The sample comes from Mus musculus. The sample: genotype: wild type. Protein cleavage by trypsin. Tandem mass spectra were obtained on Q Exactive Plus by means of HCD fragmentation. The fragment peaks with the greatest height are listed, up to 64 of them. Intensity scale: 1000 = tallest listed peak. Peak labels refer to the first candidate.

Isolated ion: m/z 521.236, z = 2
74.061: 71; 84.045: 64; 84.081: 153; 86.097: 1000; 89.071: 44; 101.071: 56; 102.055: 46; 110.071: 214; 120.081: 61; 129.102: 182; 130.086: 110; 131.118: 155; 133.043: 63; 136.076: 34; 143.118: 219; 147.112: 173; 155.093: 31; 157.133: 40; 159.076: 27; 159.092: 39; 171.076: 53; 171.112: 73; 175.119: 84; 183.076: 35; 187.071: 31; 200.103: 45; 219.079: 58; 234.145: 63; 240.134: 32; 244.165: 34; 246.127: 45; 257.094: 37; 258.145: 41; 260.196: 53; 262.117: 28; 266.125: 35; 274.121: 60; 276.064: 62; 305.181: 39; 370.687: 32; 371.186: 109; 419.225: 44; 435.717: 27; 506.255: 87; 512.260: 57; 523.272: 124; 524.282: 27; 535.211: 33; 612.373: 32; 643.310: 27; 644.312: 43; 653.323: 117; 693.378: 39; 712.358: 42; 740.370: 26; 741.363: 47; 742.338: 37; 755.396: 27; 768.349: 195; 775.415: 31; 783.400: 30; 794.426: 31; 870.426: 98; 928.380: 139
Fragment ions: 147.112 = y1 +K; 234.145 = y2 +S; 305.181 = y3 +A; 419.225 = y4 +N; 506.255 = y5 +S; 653.323 = y6 +F; 768.349 = y7 +D; 928.380 = y8 +C(+57.02); 274.121 = b2 +IC(+57.02); 129.102 = y1-H2O; 130.086 = y1-NH3; 246.127 = a2; 159.076 = AS internal; 276.064 = C(+57.02)D internal; 84.081 = imm(K-NH3); 86.097 = imm(L/I); 120.081 = imm(F); 133.043 = imm(C(cam))
Top hit: IC(+57.02)DFSNASK (0.99)
Theoretical neutral mass: 1040.4597 Da
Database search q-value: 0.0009
Source protein: Peroxisomal multifunctional enzyme type 2 (Hsd17b4, P51660)
Position in protein: 276-284
Taxon: Mus musculus
Neutral mass: 1040.457 Da
Order not fixed by the main ion series: none